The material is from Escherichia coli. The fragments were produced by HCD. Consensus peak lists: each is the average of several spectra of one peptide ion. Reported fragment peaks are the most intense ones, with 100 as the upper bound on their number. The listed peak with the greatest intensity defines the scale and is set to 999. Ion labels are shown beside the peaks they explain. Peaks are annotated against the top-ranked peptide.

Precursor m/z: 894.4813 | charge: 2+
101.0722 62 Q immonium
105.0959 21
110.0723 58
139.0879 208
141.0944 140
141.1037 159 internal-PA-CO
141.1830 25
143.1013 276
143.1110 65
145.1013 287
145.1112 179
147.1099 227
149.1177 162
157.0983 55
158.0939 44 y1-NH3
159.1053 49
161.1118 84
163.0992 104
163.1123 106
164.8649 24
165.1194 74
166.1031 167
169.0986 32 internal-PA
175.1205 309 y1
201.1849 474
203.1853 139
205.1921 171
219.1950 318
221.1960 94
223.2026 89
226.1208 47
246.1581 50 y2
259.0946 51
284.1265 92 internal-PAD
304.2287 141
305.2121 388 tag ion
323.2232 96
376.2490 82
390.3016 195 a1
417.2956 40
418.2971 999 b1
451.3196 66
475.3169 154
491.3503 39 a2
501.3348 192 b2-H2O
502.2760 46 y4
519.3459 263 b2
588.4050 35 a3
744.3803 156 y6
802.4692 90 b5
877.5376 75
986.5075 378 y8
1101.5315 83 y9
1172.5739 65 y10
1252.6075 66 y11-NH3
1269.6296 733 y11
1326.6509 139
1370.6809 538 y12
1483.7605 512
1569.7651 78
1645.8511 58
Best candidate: [iTRAQ8plex]-ITPADLEQNQQAR
Conf.: confident
Modified residues: an iTRAQ 8-plex tag on the N-terminus | Elemental formula: C68[13C]7H126N23[15N]O26 | Calculated mass: 1786.9480 Da | Matched intensity: 49% | Cleavages seen: 9 of 12 | Protein: Penicillin-binding protein activator LpoA (lpoA, P45464) | Organism: Escherichia coli